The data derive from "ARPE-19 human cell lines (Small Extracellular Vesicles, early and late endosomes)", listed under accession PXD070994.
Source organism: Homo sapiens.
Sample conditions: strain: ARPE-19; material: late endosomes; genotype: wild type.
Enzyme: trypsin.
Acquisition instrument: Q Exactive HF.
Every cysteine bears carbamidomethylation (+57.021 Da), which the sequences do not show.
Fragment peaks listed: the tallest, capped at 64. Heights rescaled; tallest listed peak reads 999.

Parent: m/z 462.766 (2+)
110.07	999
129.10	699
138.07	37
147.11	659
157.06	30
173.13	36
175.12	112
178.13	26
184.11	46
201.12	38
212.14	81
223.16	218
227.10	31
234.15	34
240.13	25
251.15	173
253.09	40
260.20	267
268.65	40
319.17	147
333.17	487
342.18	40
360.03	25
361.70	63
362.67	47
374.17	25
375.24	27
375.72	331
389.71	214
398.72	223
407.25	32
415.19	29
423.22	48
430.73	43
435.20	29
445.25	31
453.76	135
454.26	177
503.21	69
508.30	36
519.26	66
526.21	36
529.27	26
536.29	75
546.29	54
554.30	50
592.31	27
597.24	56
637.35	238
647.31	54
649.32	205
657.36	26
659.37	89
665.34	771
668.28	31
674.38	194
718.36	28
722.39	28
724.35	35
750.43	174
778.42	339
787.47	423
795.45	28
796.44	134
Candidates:
1. HLREELK (almost certain, 99%)
Modifications: none | Calculated monoisotopic mass: 923.5189 Da | Intensity explained: 71% | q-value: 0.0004 | Species: Homo sapiens
Annotated peaks:
ion	m/z
imm. H	110.07
y1-18	129.10
y1	147.11
a2	223.16
b2	251.15
y2	260.20
b4^2	268.65
b5^2	333.17
b6^2	389.71
b3	407.25
internal-REE	415.19
prec-18^2	453.76
prec-17^2	454.26
a4	508.30
b4	536.29
a5	637.35
y5-17	657.36
b5	665.34
y5	674.38
a6	750.43
b6	778.42
y6	787.47